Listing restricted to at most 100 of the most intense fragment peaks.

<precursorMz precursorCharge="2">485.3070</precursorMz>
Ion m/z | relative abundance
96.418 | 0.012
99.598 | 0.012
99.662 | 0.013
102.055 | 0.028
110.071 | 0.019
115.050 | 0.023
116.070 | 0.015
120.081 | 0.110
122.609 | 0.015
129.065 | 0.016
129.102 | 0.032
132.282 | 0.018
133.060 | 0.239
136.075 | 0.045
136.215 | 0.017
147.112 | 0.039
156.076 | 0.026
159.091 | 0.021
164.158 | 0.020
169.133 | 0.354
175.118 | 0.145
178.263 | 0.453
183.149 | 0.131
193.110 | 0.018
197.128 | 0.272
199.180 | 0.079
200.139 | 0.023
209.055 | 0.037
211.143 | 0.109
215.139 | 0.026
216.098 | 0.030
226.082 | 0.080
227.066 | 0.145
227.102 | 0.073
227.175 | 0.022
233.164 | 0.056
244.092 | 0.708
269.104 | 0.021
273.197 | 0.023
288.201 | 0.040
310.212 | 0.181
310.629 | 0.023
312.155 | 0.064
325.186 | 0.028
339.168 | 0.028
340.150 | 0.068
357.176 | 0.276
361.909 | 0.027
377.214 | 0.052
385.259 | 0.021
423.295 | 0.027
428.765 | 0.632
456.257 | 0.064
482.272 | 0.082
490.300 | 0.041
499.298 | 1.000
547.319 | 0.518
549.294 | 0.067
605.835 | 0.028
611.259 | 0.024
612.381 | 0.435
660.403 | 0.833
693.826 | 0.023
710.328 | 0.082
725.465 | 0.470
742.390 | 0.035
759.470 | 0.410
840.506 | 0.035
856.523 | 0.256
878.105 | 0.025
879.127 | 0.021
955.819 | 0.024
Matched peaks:
m/z 175.118: y1
m/z 377.214: y3
m/z 490.300: y4
m/z 547.319: y5
m/z 660.403: y6
m/z 759.470: y7
m/z 856.523: y8
m/z 428.765: y8 2+
m/z 211.143: b2
m/z 310.212: b3
m/z 423.295: b4
m/z 183.149: a2
Best hit: IPVLGLTTR [0.99]
Chemical formula: C44H80N12O12
Intensity explained: 35%
Observed mass: 968.599 Da
Residues whose order the peaks leave open: none
Apparently also in the isolation window: DQLLPNLR/2 at m/z 484.78, with b2 244.092, y2 288.201, b3 357.176, y4 499.298, y5 612.381, y6 725.465

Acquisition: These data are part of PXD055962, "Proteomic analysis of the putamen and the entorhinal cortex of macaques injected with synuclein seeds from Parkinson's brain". Putamen and entorhinal cortex patches lysed in RIPA; 5 µg protein short SDS-PAGE, in-gel trypsin digestion, peptide extraction; label-free LC-MS/MS on Orbitrap Fusion Lumos. The sample: organism: Papio (baboon). The protease here was trypsin. The instrument was Orbitrap Fusion Lumos, and the fragmentation method was HCD.